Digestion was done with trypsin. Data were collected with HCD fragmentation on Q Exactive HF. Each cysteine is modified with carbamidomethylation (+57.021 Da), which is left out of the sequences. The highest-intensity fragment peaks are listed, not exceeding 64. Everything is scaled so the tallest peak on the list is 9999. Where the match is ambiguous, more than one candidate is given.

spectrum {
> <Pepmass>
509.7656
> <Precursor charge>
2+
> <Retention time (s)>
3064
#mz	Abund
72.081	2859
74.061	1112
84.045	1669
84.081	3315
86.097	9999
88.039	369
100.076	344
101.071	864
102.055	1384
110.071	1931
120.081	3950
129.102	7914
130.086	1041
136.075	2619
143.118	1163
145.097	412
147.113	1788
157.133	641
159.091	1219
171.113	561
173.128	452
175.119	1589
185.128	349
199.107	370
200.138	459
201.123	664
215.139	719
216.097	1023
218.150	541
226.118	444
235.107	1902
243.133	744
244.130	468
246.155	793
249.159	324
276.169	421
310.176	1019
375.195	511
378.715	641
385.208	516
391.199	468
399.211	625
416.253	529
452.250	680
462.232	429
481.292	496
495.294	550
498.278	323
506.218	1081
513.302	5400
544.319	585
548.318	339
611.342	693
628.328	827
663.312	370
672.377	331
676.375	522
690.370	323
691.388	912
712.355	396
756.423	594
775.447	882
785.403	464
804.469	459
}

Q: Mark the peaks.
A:
y1 147.113
y2 218.150
y4 416.253
y5 513.302
y6 628.328
y7 756.423
y7(2+) 378.715
y8(2+) 452.250
b3 391.199
b4 506.218
y1-H2O 129.102
y1-NH3 130.086
y2-H2O 200.138
y2-NH3 201.123
y5-H2O 495.294
a1 88.039
a2 235.107
immonium T 74.061
immonium K-NH3 84.081
immonium F 120.081

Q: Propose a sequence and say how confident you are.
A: DFKDPPTAK
How sure: confident, 99%
Other candidates: n/a

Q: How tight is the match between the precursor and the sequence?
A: Theory gives m/z 509.7638; the error is then +3.5 ppm.